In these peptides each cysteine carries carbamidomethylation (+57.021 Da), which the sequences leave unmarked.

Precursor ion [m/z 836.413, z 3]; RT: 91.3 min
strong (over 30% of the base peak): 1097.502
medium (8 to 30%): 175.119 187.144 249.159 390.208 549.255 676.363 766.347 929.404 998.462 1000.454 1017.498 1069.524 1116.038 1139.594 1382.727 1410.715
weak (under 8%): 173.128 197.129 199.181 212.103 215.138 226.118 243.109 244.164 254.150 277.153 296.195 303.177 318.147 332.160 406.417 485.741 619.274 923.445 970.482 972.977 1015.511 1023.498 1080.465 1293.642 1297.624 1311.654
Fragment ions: y1 = 175.12, IT-CO internal = 187.14, VP internal = 197.13, IT internal = 215.14, NQ internal = 243.11, a2 = 249.16, b2 = 277.15, y2 = 303.18, PAY internal = 332.16, y3 = 390.21, y9++ = 549.26, y5 = 619.27, y6 = 766.35, y7 = 929.40, b9 = 998.46, y8 = 1000.45, a10 = 1069.52, y9-NH3 = 1080.47, b10 = 1097.50, y20++ = 1116.04, b12-H2O = 1293.64, y11 = 1297.62, b12 = 1311.65, a13 = 1382.73, b13 = 1410.72
Proposed peptide: YLGETVNQAVITVPAYFNDSQR with a sodium ion in place of a proton (+21.982 Da) (unlocalised)
Confidence: 90%
Alternatives: n/a
Protein: Chaperone protein DnaK (dnaK, G9FI63) | Residues: 129-150

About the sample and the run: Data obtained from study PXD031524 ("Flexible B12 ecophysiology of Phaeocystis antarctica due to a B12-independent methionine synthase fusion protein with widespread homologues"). Sample from Phaeocystis antarctica. Peptides were generated by digestion with trypsin. Tandem mass spectra were obtained on Q Exactive.